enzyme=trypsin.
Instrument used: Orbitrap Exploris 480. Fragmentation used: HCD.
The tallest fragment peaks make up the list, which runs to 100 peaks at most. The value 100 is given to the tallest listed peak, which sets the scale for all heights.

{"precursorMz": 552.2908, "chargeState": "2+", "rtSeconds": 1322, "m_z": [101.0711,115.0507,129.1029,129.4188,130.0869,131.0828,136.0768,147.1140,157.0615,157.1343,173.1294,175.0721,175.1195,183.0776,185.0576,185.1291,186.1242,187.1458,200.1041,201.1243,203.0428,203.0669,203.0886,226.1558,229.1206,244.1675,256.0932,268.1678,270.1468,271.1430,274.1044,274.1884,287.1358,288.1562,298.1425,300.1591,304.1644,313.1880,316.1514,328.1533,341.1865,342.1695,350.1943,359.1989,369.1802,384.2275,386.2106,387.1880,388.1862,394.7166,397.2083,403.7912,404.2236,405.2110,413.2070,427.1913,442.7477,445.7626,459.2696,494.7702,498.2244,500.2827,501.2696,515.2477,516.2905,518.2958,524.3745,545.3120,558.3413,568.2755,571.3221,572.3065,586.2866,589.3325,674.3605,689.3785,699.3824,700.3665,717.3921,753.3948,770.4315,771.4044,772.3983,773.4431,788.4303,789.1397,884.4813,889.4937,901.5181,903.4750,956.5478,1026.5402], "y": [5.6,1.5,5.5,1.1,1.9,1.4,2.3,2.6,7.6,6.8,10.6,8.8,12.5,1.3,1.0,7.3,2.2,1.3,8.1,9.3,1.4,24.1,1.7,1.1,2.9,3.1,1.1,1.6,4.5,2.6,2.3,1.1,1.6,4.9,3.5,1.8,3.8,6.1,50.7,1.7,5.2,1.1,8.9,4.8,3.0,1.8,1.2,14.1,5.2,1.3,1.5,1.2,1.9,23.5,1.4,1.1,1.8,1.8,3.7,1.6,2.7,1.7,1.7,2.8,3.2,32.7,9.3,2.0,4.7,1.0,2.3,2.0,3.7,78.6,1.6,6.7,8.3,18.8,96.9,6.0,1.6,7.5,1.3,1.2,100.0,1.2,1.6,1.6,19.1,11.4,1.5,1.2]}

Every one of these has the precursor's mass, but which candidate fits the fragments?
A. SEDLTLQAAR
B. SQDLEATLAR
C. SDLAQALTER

C, SDLAQALTER.

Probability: 99%
Ion assignments:
- 101.0711: immonium Q
- 157.1343: int(LA-CO)
- 175.0721: a2
- 175.1195: y1
- 185.0576: b2-H2O
- 185.1291: int(LA)
- 200.1041: int(AQ)
- 201.1243: int(DL-CO)
- 203.0669: b2
- 229.1206: int(DL)
- 271.1430: int(AQA)
- 287.1358: y2-NH3
- 288.1562: a3
- 298.1425: b3-H2O
- 300.1591: int(DLA)
- 304.1644: y2
- 313.1880: int(LAQ)
- 316.1514: b3
- 350.1943: y6-H2O^2
- 359.1989: y6^2
- 369.1802: b4-H2O
- 384.2275: int(LAQA)
- 387.1880: b4
- 388.1862: y3-NH3
- 394.7166: y7^2
- 405.2110: y3
- 442.7477: y8-NH3^2
- 498.2244: b5-NH3
- 500.2827: y4-H2O
- 501.2696: y4-NH3
- 515.2477: b5
- 518.2958: y4
- 568.2755: b6-H2O
- 571.3221: y5-H2O
- 572.3065: y5-NH3
- 586.2866: b6
- 589.3325: y5
- 699.3824: y6-H2O
- 700.3665: y6-NH3
- 717.3921: y6
- 771.4044: y7-NH3
- 788.4303: y7
- 884.4813: y8-NH3
- 901.5181: y8